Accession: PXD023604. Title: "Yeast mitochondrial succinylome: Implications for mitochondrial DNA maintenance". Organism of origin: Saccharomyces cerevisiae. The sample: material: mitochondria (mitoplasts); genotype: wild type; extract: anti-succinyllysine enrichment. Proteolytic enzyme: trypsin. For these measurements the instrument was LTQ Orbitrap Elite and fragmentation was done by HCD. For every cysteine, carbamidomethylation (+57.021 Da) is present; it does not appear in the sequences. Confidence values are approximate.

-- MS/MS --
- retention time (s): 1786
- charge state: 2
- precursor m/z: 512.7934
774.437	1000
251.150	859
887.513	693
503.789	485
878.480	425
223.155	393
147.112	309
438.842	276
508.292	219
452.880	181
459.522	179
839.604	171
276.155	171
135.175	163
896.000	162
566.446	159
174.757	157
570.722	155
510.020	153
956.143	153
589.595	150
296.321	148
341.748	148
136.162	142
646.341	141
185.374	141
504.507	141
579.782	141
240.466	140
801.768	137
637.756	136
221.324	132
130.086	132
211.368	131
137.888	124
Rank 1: HLKEQLEK (0.98)
Formula: C45H77N13O14
Monoisotopic mass: 1023.5713 Da
Precursor error: +0.9 ppm
Intensity explained: 56%
Backbone bonds with an ion: 6 of 7
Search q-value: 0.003
Protein: F(1)-ATPase inhibitor IF(1), mitochondrial (INH1, P01097)
Order taken from the database: Q5-L6
Peaks accounted for:
130.086	y1-NH3
147.112	y1
223.155	a2
251.150	b2
276.155	y2
503.789	prec-H2O++
508.292	b4
646.341	y5
774.437	y6
878.480	b7
887.513	y7